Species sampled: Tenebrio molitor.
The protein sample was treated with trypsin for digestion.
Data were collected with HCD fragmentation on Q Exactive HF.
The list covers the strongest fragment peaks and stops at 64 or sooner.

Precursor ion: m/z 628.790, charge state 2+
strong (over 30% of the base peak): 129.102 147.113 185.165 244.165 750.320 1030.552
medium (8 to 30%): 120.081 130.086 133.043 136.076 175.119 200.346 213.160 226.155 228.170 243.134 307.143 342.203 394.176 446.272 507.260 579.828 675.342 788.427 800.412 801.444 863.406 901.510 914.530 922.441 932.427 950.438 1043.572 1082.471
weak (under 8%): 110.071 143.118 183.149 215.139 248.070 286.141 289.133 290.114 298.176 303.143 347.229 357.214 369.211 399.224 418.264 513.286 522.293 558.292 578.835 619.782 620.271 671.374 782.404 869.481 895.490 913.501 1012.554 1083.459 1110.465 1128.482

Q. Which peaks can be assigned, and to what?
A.
147.113: y1
307.143: y2
394.176: y3
507.260: y4
750.320: b5
863.406: b6
950.438: b7
1110.465: b8
129.102: y1-18
130.086: y1-17
289.133: y2-18
290.114: y2-17
303.143: b2-17
932.427: b7-18
922.441: a7
1082.471: a8
619.782: prec-18^2+
620.271: prec-17^2+
133.043: imm. C(cam)
136.076: imm. Y

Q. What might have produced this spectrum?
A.
  YREWDLSC(+57.02)K, probability 0.99
Likely co-fragmented peptide: VLELNDKTVPK (2+), giving b2 213.160, y2 244.165, b3 342.203, y7 801.444, b8 913.501, y8 914.530, y9 1043.572